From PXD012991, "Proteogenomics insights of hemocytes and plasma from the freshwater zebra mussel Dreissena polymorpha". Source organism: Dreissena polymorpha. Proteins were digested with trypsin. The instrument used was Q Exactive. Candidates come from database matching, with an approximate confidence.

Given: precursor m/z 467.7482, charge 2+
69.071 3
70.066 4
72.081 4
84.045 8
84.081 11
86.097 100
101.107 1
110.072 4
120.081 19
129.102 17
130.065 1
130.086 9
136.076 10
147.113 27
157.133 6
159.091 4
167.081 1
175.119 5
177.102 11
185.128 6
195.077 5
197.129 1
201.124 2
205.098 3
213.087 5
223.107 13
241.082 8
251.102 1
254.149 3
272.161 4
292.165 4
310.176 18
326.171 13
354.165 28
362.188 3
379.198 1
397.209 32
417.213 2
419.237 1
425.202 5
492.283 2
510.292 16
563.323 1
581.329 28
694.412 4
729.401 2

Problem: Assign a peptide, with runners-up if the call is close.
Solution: [Gln->pyro-Glu]-QEIALSYK, probability 0.99

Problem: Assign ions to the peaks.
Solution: 84.05 -> a1, 84.08 -> immonium K-NH3, 86.10 -> immonium L/I, 101.11 -> immonium K, 129.10 -> y1-H2O, 130.09 -> y1-NH3, 136.08 -> immonium Y, 147.11 -> y1, 157.13 -> IA-CO internal, 185.13 -> IA internal, 201.12 -> LS internal, 213.09 -> a2, 223.11 -> SY-CO internal, 241.08 -> b2, 251.10 -> SY internal, 254.15 -> ALS-H2O internal, 272.16 -> ALS internal, 292.17 -> y2-H2O, 310.18 -> y2, 326.17 -> a3, 354.17 -> b3, 379.20 -> y3-H2O, 397.21 -> y3, 425.20 -> b4, 492.28 -> y4-H2O, 510.29 -> y4, 563.32 -> y5-H2O, 581.33 -> y5, 694.41 -> y6

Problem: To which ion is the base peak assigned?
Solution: m/z 86.097 corresponds to immonium L/I, i.e. the immonium ion of leucine or isoleucine.

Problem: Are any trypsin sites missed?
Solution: None.